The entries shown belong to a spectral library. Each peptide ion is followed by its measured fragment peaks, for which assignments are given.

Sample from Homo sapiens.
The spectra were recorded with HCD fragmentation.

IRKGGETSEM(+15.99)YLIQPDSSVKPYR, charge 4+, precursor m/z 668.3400
(101.072,11) [Imm-Q] (102.056,11) [Imm-E] (104.054,23) [Imm-M] (110.072,4) (119.050,3) (120.082,9)
(129.055,4) (129.103,21) (130.087,8) (131.119,9) (136.076,100) [Imm-Y] (147.113,12)
(159.092,4) (165.077,6) (175.120,8) [y1] (185.166,3) (199.181,10) [int(LI-CO)] (213.088,4) [int(PD)]
(225.124,5) (226.156,3) [int(KP)] (227.176,6) [int(LI)] (237.136,3) (242.151,22) [int(IQ)] (244.167,19)
(249.161,12) (267.117,3) (272.173,3) (277.156,10) [b8(3+)] (321.178,5) (355.235,5) [int(LIQ)]
(386.870,6) (394.718,3) (418.737,9) [y7(2+)] (435.237,18) [y3] (476.251,4) [y8(2+)] (492.213,4)
(515.773,4) [y9-H2O(2+)] (524.777,100) [y9(2+)] (542.261,3) (548.755,3) (560.270,3) (563.333,8) [y4]
(579.802,40) [y10-H2O(2+)] (580.296,70) [y10-NH3(2+)] (584.201,3) (588.807,18) [y10(2+)] (617.227,4) (627.831,5)
(645.349,32) [y11(2+)] (653.305,4) (671.305,3) (689.314,33) (701.891,22) [y12(2+)] (783.426,12) [y13(2+)]
(802.343,4) (820.355,49) (836.469,7) [y7] (951.497,5) [y8] (965.406,3) (983.419,46)
(1048.548,54) [y9] (1096.504,26) (1176.610,4) [y10] (1209.589,4)
Posterior probability: 90%